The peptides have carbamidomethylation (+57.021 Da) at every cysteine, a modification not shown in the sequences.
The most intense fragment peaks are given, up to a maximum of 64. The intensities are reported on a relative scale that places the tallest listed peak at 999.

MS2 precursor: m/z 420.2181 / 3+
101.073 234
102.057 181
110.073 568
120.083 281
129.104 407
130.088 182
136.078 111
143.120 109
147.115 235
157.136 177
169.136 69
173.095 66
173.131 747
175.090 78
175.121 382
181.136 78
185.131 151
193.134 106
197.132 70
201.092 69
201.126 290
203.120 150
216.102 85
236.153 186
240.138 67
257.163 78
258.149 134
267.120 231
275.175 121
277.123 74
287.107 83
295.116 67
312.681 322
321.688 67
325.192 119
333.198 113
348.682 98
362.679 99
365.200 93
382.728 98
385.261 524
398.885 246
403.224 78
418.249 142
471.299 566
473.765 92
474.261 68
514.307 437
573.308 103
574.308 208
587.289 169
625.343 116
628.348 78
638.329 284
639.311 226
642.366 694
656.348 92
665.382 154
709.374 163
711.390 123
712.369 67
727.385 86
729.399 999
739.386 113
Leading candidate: M(ox)FEAVGHPVQK
Confidence: 99%
PTMs: oxidation on M1 | Monoisotopic mass: 1257.6176 Da | Error: +11.8 ppm | Explained intensity: 38% | Backbone bonds with an ion: 7 of 10 | Protein's organism: Brochothrix thermosphacta | Measured neutral mass: 1257.632 Da
Matched peaks: 101.073: immonium Q | 102.057: immonium E | 110.073: immonium H | 120.083: immonium F | 129.104: y1-H2O | 130.088: y1-NH3 | 147.115: y1 | 236.153: y4++ | 257.163: y2-H2O | 258.149: y2-NH3 | 267.120: a2 | 275.175: y2 | 295.116: b2 | 325.192: internal PVQ | 333.198: y6++ | 365.200: internal AVGH | 382.728: y7++ | 398.885: precursor-CH4SO+++ | 418.249: y8++ | 471.299: y4 | 473.765: y9-H2O++ | 474.261: y9-NH3++ | 587.289: b6-CH4SO | 665.382: y6

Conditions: Recorded for this sample: material: bacterial cells; medium: meat simulation medium; time: exponential growth phase. Proteins were subjected to digestion with trypsin. Run on Q Exactive HF-X, fragmented with HCD.